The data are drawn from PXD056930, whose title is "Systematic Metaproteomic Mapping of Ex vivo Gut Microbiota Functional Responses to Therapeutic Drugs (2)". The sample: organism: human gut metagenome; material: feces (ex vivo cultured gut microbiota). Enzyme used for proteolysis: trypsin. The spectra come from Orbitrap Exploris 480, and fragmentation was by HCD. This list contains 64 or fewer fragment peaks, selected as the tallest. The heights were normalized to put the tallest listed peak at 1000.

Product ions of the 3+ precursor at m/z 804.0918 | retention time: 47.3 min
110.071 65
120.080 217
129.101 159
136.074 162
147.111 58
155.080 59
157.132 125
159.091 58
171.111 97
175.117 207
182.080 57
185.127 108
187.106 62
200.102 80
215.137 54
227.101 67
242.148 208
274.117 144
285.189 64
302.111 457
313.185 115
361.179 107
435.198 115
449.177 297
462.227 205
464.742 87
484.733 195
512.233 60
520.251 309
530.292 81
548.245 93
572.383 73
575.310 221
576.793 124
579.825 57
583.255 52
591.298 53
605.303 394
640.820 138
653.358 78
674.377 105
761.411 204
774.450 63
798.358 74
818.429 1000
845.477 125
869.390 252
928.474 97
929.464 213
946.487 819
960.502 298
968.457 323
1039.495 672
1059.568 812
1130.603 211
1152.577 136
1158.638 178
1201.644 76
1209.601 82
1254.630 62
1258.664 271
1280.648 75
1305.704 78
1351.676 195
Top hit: KDVNPDEAVAIGAAIQGSVLTGER [0.99]
Mods: none
Formula: C102H172N30O37
Theoretical neutral mass: 2409.2500 Da
Mass error: +1.5 ppm
Matched intensity: 74%
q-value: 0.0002
Observed mass: 2409.254 Da
Peak assignments:
157.132  AI-CO internal
171.111  AV internal
175.117  y1
185.127  AI internal
187.106  SV internal
200.102  GAA internal
215.137  LT internal
227.101  b2-NH3
242.148  IQ internal
313.185  AIQ internal
361.179  y3
435.198  b8++
462.227  y4
464.742  y9-H2O++
484.733  b9++
512.233  PDEAV internal
520.251  b10++
530.292  y10++
575.310  y5
576.793  b11++
605.303  b12++
640.820  b13++
674.377  y6
761.411  y7
798.358  b7
818.429  y8
869.390  b8
928.474  y9-H2O
929.464  y9-NH3
946.487  y9
968.457  b9
1039.495  b10
1059.568  y10
1130.603  y11
1152.577  b11
1201.644  y12
1209.601  b12
1258.664  y13
1351.676  b14